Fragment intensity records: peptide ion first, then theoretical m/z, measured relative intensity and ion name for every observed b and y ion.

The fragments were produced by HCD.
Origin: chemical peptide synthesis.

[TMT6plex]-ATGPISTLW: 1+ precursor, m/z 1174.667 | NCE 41
205.097	0.040 y1
301.207	0.780 b1
318.181	0.020 y2
402.255	0.580 b2
459.276	1.000 b3
556.329	0.260 b4
669.413	0.310 b5
756.445	0.260 b6
857.493	0.050 b7

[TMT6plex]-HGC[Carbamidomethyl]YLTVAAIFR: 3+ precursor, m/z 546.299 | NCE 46
175.119	0.320 y1
184.118	0.260 b1²⁺
212.629	0.070 b2²⁺
292.644	0.250 b3²⁺
322.187	0.100 y2
367.229	0.320 b1
374.176	0.030 b4²⁺
424.251	0.380 b2
435.271	0.070 y3
506.309	0.220 y4
577.346	0.480 y5
584.281	1.000 b3
676.414	0.250 y6
747.345	0.330 b4
777.462	0.370 y7
860.429	0.040 b5
890.546	0.050 y8

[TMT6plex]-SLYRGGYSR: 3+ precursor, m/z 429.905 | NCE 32
175.119	0.390 y1
213.111	0.020 y3²⁺
241.622	0.020 y4²⁺
262.151	0.130 y2
317.202	0.360 b1
348.183	0.030 y6²⁺
375.229	0.190 b4²⁺
403.740	0.020 b5²⁺
425.214	0.130 y3
432.250	0.130 b6²⁺
482.236	0.200 y4
486.257	0.080 y8²⁺
513.782	0.200 b7²⁺
539.257	1.000 y5
557.298	0.340 b8²⁺
593.350	0.260 b3

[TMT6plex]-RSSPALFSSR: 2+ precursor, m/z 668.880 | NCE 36
175.119	1.000 y1
262.151	0.080 y2
349.183	0.060 y3
364.716	0.070 b5²⁺
386.271	0.210 b1
421.258	0.130 b6²⁺
494.793	0.210 b7²⁺
496.251	0.080 y4
538.309	0.180 b8²⁺
560.335	0.070 b3
581.825	0.170 b9²⁺
728.425	0.100 b5
777.425	0.190 y7
841.509	0.140 b6
864.457	0.140 y8
951.489	0.500 y9
1075.610	0.070 b8
1162.642	0.350 b9

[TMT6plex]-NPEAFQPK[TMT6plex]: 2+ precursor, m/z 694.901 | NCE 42
344.213	0.840 b1
376.276	0.210 y1
441.266	0.050 b2
473.328	1.000 y2
570.308	0.230 b3
601.387	0.050 y3
641.346	0.200 b4
748.456	0.050 y4
788.414	0.110 b5
819.493	0.040 y5
916.473	0.070 b6
1045.588	0.050 y7

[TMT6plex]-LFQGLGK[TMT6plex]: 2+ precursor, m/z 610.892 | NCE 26
343.254	1.000 b1
376.276	0.620 y1
433.297	0.500 y2
490.323	0.450 b2
603.403	0.990 y4
618.381	0.600 b3
675.403	0.130 b4
731.461	0.680 y5
788.487	0.320 b5
845.508	0.140 b6
878.530	0.940 y6

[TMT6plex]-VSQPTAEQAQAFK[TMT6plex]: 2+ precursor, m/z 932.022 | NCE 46
329.239	1.000 b1
376.276	0.460 y1
416.271	0.820 b2
523.344	0.270 y2
544.329	0.580 b3
594.381	0.180 y3
641.382	0.040 b4
722.440	0.050 y4
742.430	0.120 b5
793.477	0.060 y5
813.467	0.070 b6
921.536	0.010 y6
942.509	0.080 b7
1050.578	0.010 y7
1070.568	0.030 b8
1141.605	0.010 b9

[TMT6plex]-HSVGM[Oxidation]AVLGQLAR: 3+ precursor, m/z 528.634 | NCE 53
175.119	0.540 y1
184.118	0.180 b1²⁺
227.634	0.250 b2²⁺
246.156	0.110 y2
277.168	0.070 b3²⁺
305.679	0.660 b4²⁺
367.229	1.000 b1
379.197	0.090 b5²⁺
454.261	0.880 b2
487.299	0.040 y4
544.320	0.290 y5
553.330	0.230 b3
609.337	0.020 y12²⁺
610.351	0.790 b4
657.404	0.220 y6
756.473	0.040 y7
757.386	0.030 b5
827.510	0.020 y8

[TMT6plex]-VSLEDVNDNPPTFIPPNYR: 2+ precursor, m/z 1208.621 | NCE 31
175.119	0.050 y1
329.239	0.130 b1
416.271	0.090 b2
529.355	0.080 b3
549.278	0.060 y4
646.331	1.000 y5
658.397	0.120 b4
759.415	0.090 y6
773.424	0.350 b5
872.493	0.100 b6
906.483	0.020 y7
986.536	0.060 b7
1101.562	0.360 b8
1104.584	0.060 y9
1201.636	0.320 y10
1215.605	0.350 b9
1312.658	0.040 b10
1315.679	0.310 y11
1430.706	0.040 y12
1510.759	0.020 b12
1544.749	0.070 y13
1643.818	0.090 y14
1657.827	0.050 b13
1758.845	0.020 y15
1770.911	0.180 b14

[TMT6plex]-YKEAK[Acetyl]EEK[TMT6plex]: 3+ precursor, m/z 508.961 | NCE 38
261.168	0.060 b2²⁺
325.689	0.060 b3²⁺
376.276	0.730 y1
402.737	0.080 y4²⁺
446.260	0.040 b5²⁺
505.318	0.830 y2
521.328	0.510 b2
634.361	1.000 y3
650.371	0.430 b3
721.408	0.250 b4
804.466	0.260 y4
875.504	0.050 y5

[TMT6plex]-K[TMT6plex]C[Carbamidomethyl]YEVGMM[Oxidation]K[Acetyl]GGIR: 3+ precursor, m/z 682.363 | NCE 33
175.119	0.290 y1
288.203	0.020 y2
294.218	0.130 b1²⁺
345.224	0.020 y3
374.233	0.180 b2²⁺
402.246	0.110 y4
455.765	0.200 b3²⁺
503.762	0.020 y9²⁺
520.286	1.000 b4²⁺
569.820	0.450 b5²⁺
572.352	0.110 y5
587.428	0.040 b1
598.331	0.380 b6²⁺
663.851	0.270 b7²⁺
737.369	0.060 b8²⁺
822.422	0.030 b9²⁺
850.932	0.020 b10²⁺
879.443	0.060 b11²⁺
907.449	0.080 y8
935.985	0.030 b12²⁺
1039.565	0.030 b4
1135.560	0.030 y10

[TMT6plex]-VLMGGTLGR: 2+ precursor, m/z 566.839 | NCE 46
175.119	0.870 y1
232.140	0.180 y2
329.239	1.000 b1
345.224	0.140 y3
442.323	0.780 b2
446.272	0.060 y4
503.294	0.070 y5
560.315	0.210 y6
573.363	0.330 b3
630.385	0.280 b4
687.406	0.540 b5
691.356	0.200 y7
788.454	0.210 b6
804.440	0.290 y8

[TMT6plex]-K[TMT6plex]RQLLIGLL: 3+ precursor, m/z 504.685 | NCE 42
132.102	0.370 y1
245.186	0.090 y2
372.268	0.130 b2²⁺
415.292	0.030 y4
436.298	0.170 b3²⁺
492.840	0.630 b4²⁺
528.376	0.040 y5
549.382	1.000 b5²⁺
587.428	0.020 b1
605.924	0.410 b6²⁺
634.434	0.930 b7²⁺
690.976	0.040 b8²⁺
984.672	0.020 b4
1097.756	0.030 b5
1267.861	0.030 b7